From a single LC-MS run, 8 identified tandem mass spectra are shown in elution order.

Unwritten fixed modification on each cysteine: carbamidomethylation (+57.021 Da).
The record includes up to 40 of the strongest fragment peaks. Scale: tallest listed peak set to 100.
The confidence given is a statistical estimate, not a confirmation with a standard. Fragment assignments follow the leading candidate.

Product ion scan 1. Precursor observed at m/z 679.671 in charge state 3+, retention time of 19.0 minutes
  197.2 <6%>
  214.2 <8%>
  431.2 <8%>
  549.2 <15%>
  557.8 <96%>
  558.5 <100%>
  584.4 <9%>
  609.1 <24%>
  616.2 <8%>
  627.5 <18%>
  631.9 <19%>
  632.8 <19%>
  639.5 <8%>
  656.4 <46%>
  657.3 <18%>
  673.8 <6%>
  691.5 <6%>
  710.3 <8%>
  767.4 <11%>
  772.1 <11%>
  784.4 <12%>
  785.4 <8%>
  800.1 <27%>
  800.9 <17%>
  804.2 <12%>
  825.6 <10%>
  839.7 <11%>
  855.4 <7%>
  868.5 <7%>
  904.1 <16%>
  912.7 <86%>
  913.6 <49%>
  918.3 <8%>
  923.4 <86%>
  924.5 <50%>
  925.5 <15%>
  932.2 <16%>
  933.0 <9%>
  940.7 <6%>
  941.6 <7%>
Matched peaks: 197.2 b2-NH3; 214.2 b2; 431.2 y4; 557.8 y10++; 627.5 b12++; 656.4 y6; 657.3 y6 isotope; 673.8 p-H2O+++; 691.5 b13++; 767.4 y7-NH3; 784.4 y7; 800.1 y15++; 804.2 b15++; 839.7 b16++; 912.7 y17++; 923.4 b9; 924.5 b9 isotope; 932.2 b18++; 940.7 y8
Match: GRPQGPSQDSSRQPQAGQR
Reliability: firm
Modified residues: none
Stretches of unproven order: G1-R2, P3-Q4, G5-D9, P14-Q15, G17-Q18

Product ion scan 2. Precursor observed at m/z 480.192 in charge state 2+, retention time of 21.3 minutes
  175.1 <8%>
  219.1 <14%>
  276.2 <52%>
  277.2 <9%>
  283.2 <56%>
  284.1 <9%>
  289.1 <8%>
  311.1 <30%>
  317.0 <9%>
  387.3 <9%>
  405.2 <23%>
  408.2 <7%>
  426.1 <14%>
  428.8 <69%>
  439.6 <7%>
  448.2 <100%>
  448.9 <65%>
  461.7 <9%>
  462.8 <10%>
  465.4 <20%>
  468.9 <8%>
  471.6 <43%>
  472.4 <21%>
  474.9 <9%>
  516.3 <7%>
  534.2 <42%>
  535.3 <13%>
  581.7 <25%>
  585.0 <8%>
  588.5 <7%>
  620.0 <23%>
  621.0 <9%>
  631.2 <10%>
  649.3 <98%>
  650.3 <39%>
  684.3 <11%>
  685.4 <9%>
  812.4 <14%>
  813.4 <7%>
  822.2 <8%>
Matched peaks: 175.1 y1; 276.2 y2; 283.2 a2; 311.1 b2; 405.2 y3; 408.2 b3-H2O; 426.1 b3; 471.6 p-H2O++; 516.3 y4-H2O; 534.2 y4; 535.3 y4 isotope; 649.3 y5; 650.3 y5 isotope; 684.3 b5; 812.4 y6; 813.4 y6 isotope
Match: M(+15.99)YDEETR
Reliability: firm
Modified residues: oxidation on M1
Stretches of unproven order: none

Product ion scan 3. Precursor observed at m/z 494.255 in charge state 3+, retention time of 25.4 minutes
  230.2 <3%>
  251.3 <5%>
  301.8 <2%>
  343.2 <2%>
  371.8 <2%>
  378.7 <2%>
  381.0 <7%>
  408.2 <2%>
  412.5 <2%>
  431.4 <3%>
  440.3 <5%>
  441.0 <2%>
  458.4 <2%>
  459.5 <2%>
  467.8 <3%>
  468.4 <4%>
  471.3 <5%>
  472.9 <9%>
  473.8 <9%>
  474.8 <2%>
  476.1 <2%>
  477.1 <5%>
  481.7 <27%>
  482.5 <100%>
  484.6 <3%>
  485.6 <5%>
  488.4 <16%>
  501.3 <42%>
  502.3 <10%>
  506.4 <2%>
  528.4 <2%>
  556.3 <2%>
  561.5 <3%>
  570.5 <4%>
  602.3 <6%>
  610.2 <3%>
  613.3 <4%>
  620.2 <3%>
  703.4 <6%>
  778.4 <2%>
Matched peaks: 440.3 b9++; 481.7 b10-H2O++; 488.4 p-H2O+++; 501.3 y5; 502.3 y5 isotope; 620.2 b6; 703.4 y7; 778.4 b8
Match: RGFSTASATTPTAGR
Reliability: good
Modified residues: none
Stretches of unproven order: R1-A6, S7-A8, P11-R15

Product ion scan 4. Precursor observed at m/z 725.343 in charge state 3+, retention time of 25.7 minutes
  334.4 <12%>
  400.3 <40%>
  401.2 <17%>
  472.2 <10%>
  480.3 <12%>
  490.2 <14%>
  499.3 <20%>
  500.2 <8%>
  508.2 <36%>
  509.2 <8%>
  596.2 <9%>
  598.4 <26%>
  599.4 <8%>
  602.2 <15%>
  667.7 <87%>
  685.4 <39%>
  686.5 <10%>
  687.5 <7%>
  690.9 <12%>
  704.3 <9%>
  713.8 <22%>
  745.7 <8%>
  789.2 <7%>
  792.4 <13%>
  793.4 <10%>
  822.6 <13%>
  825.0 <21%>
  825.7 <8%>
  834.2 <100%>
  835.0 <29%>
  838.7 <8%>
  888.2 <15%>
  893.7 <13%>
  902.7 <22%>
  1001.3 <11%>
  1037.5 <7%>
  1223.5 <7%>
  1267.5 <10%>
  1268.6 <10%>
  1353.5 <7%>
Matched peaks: 400.3 y3; 480.3 a5; 490.2 b5-H2O; 499.3 y4; 500.2 y4 isotope; 508.2 b5; 509.2 b5 isotope; 598.4 y5; 599.4 y5 isotope; 602.2 y16+++; 685.4 y6; 686.5 y6 isotope; 745.7 b14++; 789.2 b15++; 822.6 y7; 825.0 y15-H2O++; 834.2 y15++; 838.7 b16++; 888.2 b17++; 902.7 y16++; 1037.5 b10; 1223.5 b12; 1353.5 y12
Match: SSPVHPESSEGEEHSVVPQR
Reliability: firm
Modified residues: none
Stretches of unproven order: S1-V4, P6-S8, S9-E10, G11-E12, P18-R20

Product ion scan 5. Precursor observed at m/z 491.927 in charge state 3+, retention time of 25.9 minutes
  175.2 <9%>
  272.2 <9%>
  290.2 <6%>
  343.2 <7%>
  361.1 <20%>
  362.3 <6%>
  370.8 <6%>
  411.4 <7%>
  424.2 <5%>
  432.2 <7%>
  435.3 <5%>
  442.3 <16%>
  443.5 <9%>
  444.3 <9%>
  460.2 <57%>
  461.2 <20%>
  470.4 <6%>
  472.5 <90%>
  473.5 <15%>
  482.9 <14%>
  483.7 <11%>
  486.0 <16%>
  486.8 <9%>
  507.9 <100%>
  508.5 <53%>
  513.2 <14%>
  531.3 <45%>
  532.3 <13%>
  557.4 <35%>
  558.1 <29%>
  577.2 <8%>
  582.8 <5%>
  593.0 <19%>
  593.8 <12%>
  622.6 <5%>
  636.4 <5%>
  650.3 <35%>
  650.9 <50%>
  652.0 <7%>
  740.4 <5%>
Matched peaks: 175.2 y1; 272.2 b3-H2O; 361.1 b4; 362.3 b4 isotope; 432.2 a5; 442.3 b5-H2O; 460.2 b5; 461.2 b5 isotope; 472.5 y9++; 486.0 p-H2O+++; 507.9 y10++; 513.2 b6-H2O; 531.3 b6; 532.3 b6 isotope; 557.4 y11++; 593.0 y12++; 650.3 y13++ or b14++
Match: SSDAVAGPASSLKQR
Reliability: firm
Modified residues: none
Stretches of unproven order: S1-D3, G7-Q14

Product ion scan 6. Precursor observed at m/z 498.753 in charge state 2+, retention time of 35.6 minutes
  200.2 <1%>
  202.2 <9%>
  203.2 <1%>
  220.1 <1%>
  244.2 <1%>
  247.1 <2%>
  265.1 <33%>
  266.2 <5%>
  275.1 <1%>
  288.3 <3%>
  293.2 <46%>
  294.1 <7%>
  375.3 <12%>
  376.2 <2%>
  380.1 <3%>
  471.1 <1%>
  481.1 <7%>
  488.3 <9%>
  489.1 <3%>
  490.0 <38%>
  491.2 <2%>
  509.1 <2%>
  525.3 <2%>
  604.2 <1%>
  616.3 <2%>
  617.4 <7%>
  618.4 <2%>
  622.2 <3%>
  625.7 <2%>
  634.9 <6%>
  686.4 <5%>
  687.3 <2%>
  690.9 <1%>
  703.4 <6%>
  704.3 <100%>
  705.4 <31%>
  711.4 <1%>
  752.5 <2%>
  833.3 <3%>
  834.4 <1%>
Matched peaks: 265.1 a2; 288.3 y2; 293.2 b2; 375.3 y3; 376.2 y3 isotope; 380.1 b3; 481.1 a4; 488.3 y4; 489.1 y4 isotope; 490.0 p-H2O++; 509.1 b4; 617.4 y5; 618.4 y5 isotope; 622.2 b5; 686.4 y6-H2O; 704.3 y6; 705.4 y6 isotope; 833.3 y7; 834.4 y7 isotope
Match: YESELSLR
Reliability: firm
Modified residues: none
Stretches of unproven order: L7-R8

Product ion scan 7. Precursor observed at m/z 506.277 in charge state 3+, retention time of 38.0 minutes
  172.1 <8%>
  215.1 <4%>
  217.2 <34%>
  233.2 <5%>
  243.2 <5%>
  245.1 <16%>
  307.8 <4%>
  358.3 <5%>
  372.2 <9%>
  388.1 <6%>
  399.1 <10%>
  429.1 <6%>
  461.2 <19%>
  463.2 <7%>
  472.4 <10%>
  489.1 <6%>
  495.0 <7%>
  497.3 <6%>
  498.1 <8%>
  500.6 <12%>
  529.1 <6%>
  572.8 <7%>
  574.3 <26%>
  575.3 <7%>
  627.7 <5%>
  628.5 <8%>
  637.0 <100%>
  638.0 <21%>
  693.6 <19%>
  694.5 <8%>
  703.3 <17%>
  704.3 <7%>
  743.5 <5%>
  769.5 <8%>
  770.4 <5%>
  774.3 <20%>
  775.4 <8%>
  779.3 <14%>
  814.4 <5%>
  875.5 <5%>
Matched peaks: 217.2 a2; 245.1 b2; 372.2 b6++; 461.2 y4; 472.4 b8++; 495.0 y9++; 500.6 p-H2O+++; 572.8 y10++; 574.3 y5; 575.3 y5 isotope; 637.0 y11++; 693.6 y12++; 703.3 y6; 704.3 y6 isotope; 743.5 b6; 774.3 y7; 775.4 y7 isotope; 814.4 b7; 875.5 y8
Match: MIQRLTAEIENAK
Reliability: firm
Modified residues: none
Stretches of unproven order: E10-K13

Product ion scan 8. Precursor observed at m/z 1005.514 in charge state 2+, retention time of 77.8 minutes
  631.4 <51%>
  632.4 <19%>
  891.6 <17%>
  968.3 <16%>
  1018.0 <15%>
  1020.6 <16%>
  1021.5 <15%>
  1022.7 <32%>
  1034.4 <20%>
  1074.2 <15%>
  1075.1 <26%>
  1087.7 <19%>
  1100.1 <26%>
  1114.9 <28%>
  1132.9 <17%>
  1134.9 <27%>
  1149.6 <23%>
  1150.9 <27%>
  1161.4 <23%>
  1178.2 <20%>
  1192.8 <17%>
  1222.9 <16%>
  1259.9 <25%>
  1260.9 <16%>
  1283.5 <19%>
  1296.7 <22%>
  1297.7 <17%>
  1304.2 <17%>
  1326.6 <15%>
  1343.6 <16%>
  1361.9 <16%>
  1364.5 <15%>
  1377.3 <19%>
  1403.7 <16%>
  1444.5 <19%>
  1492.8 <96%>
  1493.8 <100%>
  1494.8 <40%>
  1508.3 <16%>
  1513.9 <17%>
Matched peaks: 631.4 y5; 632.4 y5 isotope; 891.6 y7; 1020.6 y8; 1149.6 y9; 1296.7 y10; 1297.7 y10 isotope; 1492.8 y12; 1493.8 y12 isotope
Match: TSSLEPVFEEFISQLQR
Reliability: good
Modified residues: none
Stretches of unproven order: T1-E5, P6-V7, F11-I12, S13-R17

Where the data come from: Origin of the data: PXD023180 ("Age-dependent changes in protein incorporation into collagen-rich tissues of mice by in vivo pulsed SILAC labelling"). The material is from Mus musculus. Conditions of this sample: treatment: pulsed SILAC heavy lysine diet. Proteins were proteolysed with trypsin. Fragmentation was done with CID. Fragment tolerance: 0.5 m/z.